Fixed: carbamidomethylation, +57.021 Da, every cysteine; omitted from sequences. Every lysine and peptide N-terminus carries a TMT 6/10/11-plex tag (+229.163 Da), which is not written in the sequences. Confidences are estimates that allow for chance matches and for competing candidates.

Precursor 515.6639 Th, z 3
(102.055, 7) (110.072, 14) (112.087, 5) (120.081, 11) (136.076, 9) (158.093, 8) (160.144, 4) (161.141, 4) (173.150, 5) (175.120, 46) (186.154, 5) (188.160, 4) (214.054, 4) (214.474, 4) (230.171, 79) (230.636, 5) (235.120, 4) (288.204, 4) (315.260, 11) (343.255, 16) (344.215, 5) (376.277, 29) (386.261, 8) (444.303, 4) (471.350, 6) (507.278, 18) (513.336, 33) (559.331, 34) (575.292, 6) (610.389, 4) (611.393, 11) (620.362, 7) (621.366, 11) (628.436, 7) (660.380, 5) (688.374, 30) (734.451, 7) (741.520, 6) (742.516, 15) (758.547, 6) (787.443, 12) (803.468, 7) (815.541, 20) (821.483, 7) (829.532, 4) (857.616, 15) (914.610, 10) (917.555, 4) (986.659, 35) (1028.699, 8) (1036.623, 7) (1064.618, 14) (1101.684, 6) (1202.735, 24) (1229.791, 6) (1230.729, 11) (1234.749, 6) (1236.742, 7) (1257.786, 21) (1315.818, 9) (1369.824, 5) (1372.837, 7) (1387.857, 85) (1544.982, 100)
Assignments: Imm-E at 102.055; Imm-R-NH3 at 112.087; y1-NH3 at 158.093; y1 at 175.120; cleaved tag at 230.171; y2 at 288.204; a1 at 315.260; b1 at 343.255; b2 at 444.303; b3 at 559.331; y3-NH3 at 628.436; a4 at 660.380; b4 at 688.374; y4-NH3 at 741.520; y4 at 758.547; b5 at 787.443; y5 at 857.616; y6 at 986.659; y7 at 1101.684; y8 at 1202.735; a7 at 1229.791; b7 at 1257.786; p at 1544.982
Rank 1: ITDEVLKLR
Confidence: very high
Mods: only the fixed ones; Chemical formula: C64[13C]8H127N15[15N]2O19; Calculated mass: 1543.9703 Da; Mass error: -0.3 ppm; Bond coverage: 7 of 8; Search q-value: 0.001; Source protein: B-cell lymphoma/leukemia 10 (BCL10, O95999); Location: 99-107; Organism: Homo sapiens; Precursor neutral mass: 1543.970 Da; Order not shown by the fragments: L6-K7

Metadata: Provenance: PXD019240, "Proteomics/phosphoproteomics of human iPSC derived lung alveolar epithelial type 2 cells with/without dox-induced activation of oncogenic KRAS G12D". The sample analysed here came from Homo sapiens. Experimental condition: strain: iPSC line with NKX2-1 GFP and SFTPC tdTomato reporters; material: iPSC-derived alveolar epithelial type 2 cells; genotype: doxycycline-inducible KRAS G12D in AAVS1; extract: whole proteome; tmt mix: doxycycline vs vehicle. Digestion was done with trypsin. Spectrometer: Q Exactive HF-X. The peak lists were processed by MaxQuant, which moves fragments of known charge to their 1+ m/z.